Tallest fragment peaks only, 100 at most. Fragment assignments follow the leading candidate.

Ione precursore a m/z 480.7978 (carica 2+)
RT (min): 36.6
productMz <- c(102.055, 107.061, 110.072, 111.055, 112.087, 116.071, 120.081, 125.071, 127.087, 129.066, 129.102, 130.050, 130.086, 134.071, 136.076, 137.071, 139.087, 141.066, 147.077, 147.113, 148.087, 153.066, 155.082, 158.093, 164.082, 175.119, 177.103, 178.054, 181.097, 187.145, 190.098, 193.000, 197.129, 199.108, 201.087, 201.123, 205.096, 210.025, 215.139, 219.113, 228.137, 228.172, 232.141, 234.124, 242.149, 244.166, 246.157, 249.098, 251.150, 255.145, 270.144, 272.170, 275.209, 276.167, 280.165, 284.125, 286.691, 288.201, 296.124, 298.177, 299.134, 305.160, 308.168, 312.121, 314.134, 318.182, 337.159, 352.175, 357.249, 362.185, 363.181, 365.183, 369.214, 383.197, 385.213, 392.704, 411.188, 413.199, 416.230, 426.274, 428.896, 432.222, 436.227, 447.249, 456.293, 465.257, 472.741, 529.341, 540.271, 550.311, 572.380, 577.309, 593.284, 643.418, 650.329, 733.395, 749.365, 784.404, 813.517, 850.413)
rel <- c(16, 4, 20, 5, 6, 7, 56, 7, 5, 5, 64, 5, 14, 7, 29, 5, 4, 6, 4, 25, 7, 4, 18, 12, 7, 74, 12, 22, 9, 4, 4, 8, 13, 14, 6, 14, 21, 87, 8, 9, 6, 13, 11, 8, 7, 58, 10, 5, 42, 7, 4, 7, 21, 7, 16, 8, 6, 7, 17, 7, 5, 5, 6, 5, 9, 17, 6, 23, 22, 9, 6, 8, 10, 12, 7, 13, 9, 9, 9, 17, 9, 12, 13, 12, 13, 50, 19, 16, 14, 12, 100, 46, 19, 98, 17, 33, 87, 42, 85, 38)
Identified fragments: 147.113 is y(1)+, 275.209 is y(2)+, 572.380 is y(5)+, 286.691 is y(5)++, 643.418 is y(6)+, 813.517 is y(8)+, 205.096 is b(2)+, 318.182 is b(3)+, 129.102 is y(1)-H2O+, 130.086 is y(1)-NH3+, 357.249 is y(3)-NH3+, 177.103 is a(2)+, 242.149 is internal-GLA, 270.144 is internal-APT, 280.165 is internal-PTV-H2O, 298.177 is internal-PTV, 369.214 is internal-APTV, 426.274 is internal-PTVK, 120.081 is imm. F
Best hit: FGLAPTVKK
Conf.: 98%
Formula: C46H77N11O11 | Error: +0.7 ppm | Intensity explained: 32% | Backbone bonds with an ion: 6 of 8 | Organism: Chlamydomonas reinhardtii

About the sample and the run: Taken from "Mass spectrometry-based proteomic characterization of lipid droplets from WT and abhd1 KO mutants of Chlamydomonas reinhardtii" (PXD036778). Derived from Chlamydomonas reinhardtii. Conditions of this sample: material: isolated lipid droplets; treatment: nitrogen starvation; genotype: wild type. The digesting enzyme was trypsin. The data come from Q Exactive HF.